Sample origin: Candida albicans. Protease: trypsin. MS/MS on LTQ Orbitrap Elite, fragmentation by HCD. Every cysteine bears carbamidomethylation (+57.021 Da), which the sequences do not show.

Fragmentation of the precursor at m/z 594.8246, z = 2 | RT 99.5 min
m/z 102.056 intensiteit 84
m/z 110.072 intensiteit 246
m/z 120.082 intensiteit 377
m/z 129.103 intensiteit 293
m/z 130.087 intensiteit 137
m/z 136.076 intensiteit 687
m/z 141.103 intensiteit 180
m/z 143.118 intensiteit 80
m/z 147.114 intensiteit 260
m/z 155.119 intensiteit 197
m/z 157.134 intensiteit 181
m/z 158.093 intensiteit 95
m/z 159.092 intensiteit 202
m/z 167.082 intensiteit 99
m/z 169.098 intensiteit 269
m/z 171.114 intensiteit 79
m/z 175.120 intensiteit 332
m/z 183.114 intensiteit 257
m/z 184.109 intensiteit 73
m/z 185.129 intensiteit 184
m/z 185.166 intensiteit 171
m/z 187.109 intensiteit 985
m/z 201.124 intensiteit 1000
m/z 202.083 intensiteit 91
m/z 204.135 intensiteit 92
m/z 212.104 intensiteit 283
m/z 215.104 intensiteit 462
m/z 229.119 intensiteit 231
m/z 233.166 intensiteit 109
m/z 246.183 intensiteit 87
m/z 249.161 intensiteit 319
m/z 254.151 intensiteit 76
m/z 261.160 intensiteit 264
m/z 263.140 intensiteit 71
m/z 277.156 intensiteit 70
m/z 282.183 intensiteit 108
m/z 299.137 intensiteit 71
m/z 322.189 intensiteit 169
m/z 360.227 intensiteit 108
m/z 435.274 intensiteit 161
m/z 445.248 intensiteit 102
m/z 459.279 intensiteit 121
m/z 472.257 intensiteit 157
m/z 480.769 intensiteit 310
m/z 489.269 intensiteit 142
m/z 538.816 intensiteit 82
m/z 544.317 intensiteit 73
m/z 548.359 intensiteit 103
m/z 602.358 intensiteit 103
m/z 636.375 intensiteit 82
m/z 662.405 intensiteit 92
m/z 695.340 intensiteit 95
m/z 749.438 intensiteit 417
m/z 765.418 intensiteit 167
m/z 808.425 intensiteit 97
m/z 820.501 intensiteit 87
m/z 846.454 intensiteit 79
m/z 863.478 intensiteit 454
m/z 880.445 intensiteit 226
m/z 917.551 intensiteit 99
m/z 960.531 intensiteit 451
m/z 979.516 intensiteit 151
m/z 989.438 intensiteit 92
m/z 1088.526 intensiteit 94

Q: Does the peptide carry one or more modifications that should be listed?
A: No, nothing to report.

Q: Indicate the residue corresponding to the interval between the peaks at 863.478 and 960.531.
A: The separation is 97.053, consistent with proline (P) at residue mass 97.053.

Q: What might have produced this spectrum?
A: DLPNSNLIFR (0.99)

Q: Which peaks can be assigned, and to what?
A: 201.124 a2 | 863.478 y7 | 960.531 y8 | 749.438 y6 | 120.082 Imm-F | 175.120 y1 | 480.769 y8^2 | 229.119 b2 | 322.189 y2 | 435.274 y3 | 472.257 y8-17^2 | 548.359 y4 | 158.093 y1-17 | 662.405 y5 | 846.454 y7-17 | 299.137 int(PNS)

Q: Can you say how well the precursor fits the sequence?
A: The calculated m/z comes out at 594.8222, for an error of +4.0 ppm.

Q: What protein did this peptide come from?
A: Uncharacterized protein (TCB3, A0A1D8PCX0), residues 940 to 949.

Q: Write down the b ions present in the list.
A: b2.

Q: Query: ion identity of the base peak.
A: The annotation at m/z 201.124 is a2, which stands for the first 2 residues (DL), charge 1+, minus CO.